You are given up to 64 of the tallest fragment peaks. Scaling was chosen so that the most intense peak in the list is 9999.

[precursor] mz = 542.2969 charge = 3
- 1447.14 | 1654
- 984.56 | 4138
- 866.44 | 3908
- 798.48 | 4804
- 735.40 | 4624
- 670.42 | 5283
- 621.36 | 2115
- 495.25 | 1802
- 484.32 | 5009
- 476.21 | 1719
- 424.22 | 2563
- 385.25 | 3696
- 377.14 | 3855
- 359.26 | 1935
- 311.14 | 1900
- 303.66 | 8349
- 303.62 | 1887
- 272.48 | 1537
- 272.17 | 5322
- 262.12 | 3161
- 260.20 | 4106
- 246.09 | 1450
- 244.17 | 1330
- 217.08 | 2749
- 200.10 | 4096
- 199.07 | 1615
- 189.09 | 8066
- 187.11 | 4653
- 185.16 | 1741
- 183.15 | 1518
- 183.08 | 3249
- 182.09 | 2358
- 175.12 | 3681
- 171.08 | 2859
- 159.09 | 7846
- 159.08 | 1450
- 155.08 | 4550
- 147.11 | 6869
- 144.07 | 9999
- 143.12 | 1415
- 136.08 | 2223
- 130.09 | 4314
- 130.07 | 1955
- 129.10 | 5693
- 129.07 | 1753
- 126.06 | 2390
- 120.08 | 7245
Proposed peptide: QAELAQWQK[Carboxymethyl]VLPR, probability 75%; or something unlisted, probability 25%
Identified fragments:
* 159.09 = imm(W)
* 175.12 = y1
* 182.09 = b2-H2O
* 183.08 = b2-NH3
* 200.10 = b2
* 272.17 = y2
* 311.14 = b3-H2O
* 385.25 = y3
* 424.22 = b4-H2O
* 484.32 = y4
* 495.25 = b5-H2O
* 670.42 = y5
* 798.48 = y6
* 984.56 = y7

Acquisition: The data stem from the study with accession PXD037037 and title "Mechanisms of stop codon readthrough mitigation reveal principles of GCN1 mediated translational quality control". Species listed for the study: Caenorhabditis elegans and Homo sapiens. Peptides were produced with trypsin as the protease. Spectra from Q Exactive HF, fragmentation method HCD.